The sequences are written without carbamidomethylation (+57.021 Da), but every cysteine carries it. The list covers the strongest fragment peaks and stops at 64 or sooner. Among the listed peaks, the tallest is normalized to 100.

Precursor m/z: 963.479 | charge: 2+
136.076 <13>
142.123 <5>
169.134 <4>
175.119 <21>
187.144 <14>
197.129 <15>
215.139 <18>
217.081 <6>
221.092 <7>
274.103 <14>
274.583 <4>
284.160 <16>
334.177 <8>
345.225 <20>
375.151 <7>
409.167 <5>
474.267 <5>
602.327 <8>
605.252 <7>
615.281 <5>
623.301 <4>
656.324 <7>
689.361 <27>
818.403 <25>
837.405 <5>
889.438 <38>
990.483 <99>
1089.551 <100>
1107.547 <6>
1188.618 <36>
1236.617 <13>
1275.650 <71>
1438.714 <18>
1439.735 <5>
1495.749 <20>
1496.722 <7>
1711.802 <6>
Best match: LTSEGYSVVTAESGAEGLR (0.99)
Mods: none
Formula: C81H132N22O32
Share of listed intensity explained: 88%
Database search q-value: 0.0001
Protein: Transcriptional regulatory protein QseF (qseF, P0AFU5)
Protein positions: 25-43
Species: Escherichia coli
Residues whose order the peaks leave open: L1-T2, S3-E4, G14-A15, G17-L18
Marked peaks:
175.119: y1
345.225: y3
474.267: y4
602.327: y6
689.361: y7
818.403: y8
889.438: y9
990.483: y10
1089.551: y11
1188.618: y12
1275.650: y13
1438.714: y14
1495.749: y15
1711.802: y17
215.139: b2
837.405: b8
197.129: b2-H2O
284.160: b3-H2O
187.144: a2
217.081: int. SE
221.092: int. GY
274.103: int. SEG
375.151: int. TSEG
136.076: Imm-Y

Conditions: Biological source: Escherichia coli. Enzyme: trypsin. The instrument was Q Exactive.